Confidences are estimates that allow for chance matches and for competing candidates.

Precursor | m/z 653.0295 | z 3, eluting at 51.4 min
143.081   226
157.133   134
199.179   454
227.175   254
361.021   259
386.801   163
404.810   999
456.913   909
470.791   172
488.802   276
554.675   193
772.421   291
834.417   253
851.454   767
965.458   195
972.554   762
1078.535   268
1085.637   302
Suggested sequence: AAIGTESELLSLNQLNKR
Match confidence: probable
Next best: none found
PTMs: none
Molecular formula: C83H145N25O29
Monoisotopic mass: 1956.0640 Da
Precursor error: +1.4 ppm
Intensity explained: 34%
Backbone bonds with an ion: 5 of 17
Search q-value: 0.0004
Protein match: Histone-lysine N-methyltransferase, H3 lysine-4 specific (SET1, P38827)
Protein positions: 919-936
Taxon: Saccharomyces cerevisiae
Neutral mass: 1956.067 Da
Residues whose order the peaks leave open: G4-T5, E6-L9, S11-R18
Identified fragments: 143.081 = b2+, 772.421 = y13++, 851.454 = y15++, 972.554 = y8+, 1085.637 = y9+

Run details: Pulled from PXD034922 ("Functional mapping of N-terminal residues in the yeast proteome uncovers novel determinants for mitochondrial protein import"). Material from Saccharomyces cerevisiae was analysed. Experimental condition: strain: BY4741; material: cells; genotype: NAT3-protein A tagged; treatment: bait Nat3p (NatB); extract: IgG affinity purification of translating ribosomes (sel-TRAP). Digestion was done with trypsin. The measurements used Q Exactive as the mass spectrometer and HCD for fragmentation.